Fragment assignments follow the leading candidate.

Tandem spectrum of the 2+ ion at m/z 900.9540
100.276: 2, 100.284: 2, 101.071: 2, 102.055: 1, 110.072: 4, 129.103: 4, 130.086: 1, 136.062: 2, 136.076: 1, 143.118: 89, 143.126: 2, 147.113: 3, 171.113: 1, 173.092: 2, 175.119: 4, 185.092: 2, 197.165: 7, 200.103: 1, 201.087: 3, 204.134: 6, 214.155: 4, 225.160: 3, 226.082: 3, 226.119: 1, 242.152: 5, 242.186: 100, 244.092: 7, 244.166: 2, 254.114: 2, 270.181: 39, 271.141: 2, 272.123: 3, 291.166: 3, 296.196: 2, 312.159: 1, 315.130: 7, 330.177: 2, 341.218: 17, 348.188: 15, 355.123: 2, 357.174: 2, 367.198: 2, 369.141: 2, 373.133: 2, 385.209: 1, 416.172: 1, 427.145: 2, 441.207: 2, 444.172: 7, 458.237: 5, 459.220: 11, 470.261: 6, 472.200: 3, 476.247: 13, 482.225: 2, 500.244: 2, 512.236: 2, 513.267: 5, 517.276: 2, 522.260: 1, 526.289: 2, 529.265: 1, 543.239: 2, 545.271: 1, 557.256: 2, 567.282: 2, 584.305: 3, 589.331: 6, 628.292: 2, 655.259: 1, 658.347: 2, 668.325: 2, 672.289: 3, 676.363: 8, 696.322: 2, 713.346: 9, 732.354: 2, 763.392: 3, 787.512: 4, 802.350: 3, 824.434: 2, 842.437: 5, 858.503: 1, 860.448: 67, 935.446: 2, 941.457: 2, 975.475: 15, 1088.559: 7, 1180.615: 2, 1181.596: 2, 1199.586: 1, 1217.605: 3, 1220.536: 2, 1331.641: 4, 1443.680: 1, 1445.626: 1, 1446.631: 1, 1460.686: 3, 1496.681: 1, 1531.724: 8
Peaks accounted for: y1 +K (147.113), y2 +G (204.134), y3 +S (291.166), y4 +G (348.188), y5 +Q (476.247), y6 +I (589.331), y7 +S (676.363), y8 +S (763.392), y9 +P (860.448), y10 +D (975.475), y11 +L (1088.559), y12 +E (1217.605), y13 +N (1331.641), y14 +E (1460.686), y15 +A (1531.724), b1 +[Carbamidomethyl]-L (171.113), b2 +V (270.181), b3 +A (341.218), b4 +E (470.261), b5 +N (584.305), b6 +E (713.346), b8 +LD (941.457), y1-18 (129.103), y1-17 (130.086), y4-18 (330.177), y5-18 (458.237), y5-17 (459.220), y7-18 (658.347), y9-18 (842.437), y12-18 (1199.586), b5-17 (567.282), b6-17 (696.322), a1 (143.118), a2 (242.186), int(AE-28) (173.092), int(PS) (185.092), int(AE) (201.087), int(IQ-28) (214.155), int(EN-18) (226.082), int(IQ) (242.152), int(EN) (244.092), int(PSS-18) (254.114), int(PSS) (272.123), int(AEN) (315.130), int(ENE-18) (355.123), int(ENE) (373.133), int(PSSI) (385.209), int(AENE) (444.172), int(PSSIQ) (513.267), imm Q (101.071), imm E (102.055)
Suggested sequence: [Carbamidomethyl]-LVAENELDPSSIQGSGK 85%
Mods: carbamidomethylation on the N-terminus
Formula: C75H125N21O30
Precursor mass error: +1.8 ppm
Backbone bonds with an ion: 16 of 16

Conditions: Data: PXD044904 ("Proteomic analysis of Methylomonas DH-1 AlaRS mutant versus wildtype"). The sample under study is from Methylomonas sp. Cell lysate proteins (100 µg) in TEAB reduced with DTT, alkylated with IAA, trypsin-digested, desalted on Oasis HLB; nanoLC on PepMap C18 50 cm, 130 min gradient; Q Exactive Plus positive mode, data-dependent top 12. Conditions of this sample: strain: DH-1; material: cells; medium: nitrate mineral salts medium with 20% methane. The protein sample was treated with trypsin for digestion. Precursors were fragmented using HCD; instrument: Q Exactive Plus.